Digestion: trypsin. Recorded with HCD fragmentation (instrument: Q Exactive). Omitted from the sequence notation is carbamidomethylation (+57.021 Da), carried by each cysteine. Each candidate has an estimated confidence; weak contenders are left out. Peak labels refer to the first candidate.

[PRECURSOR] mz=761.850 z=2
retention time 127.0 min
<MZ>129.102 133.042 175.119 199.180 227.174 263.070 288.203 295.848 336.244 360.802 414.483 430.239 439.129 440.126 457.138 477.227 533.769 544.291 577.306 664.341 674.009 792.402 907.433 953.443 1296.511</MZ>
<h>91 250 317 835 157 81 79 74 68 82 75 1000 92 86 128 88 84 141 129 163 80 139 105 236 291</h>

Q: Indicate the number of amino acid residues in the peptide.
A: 13 residues in total.

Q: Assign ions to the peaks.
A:
133.042 → immonium C(cam)
175.119 → y1
199.180 → a2
227.174 → b2
430.239 → y4
577.306 → y5
664.341 → y6
792.402 → y7
907.433 → y8
1296.511 → y11

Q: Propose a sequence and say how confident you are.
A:
* IICDNDQSFPSAR (prob. 0.99)

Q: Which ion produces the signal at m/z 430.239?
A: It is y4 at m/z 430.239: the last 4 residues (PSAR), charge 1+.